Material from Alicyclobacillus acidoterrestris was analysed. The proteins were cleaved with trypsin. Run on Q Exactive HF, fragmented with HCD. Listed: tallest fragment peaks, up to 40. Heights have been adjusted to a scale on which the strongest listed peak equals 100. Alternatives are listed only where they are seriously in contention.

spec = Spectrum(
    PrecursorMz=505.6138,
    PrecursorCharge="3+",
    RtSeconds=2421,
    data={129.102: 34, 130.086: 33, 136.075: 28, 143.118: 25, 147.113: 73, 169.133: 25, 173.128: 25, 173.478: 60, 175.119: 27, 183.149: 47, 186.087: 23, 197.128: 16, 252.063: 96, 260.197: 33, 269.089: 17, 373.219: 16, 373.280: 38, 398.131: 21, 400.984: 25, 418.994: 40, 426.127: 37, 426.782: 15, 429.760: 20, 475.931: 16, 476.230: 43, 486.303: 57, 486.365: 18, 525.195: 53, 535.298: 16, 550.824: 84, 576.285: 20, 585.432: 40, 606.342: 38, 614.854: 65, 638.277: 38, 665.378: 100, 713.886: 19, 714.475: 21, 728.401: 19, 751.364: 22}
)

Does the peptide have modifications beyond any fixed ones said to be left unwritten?
No, none to report.

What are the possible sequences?
ANTQELLTALRER, 0.99

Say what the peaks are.
175.119 [y1] | 373.219 [y6++] | 429.760 [y7++] | 486.303 [y8++] | 550.824 [y9++] | 614.854 [y10++] | 665.378 [y11++] | 186.087 [b2] | 606.342 [b11++] | 728.401 [y6-NH3] | 713.886 [y12-NH3++]

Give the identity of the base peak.
You are looking at y11++ at m/z 665.378, which corresponds to the last 11 residues (TQELLTALRER), charge 2+.

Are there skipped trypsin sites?
1, namely after R11.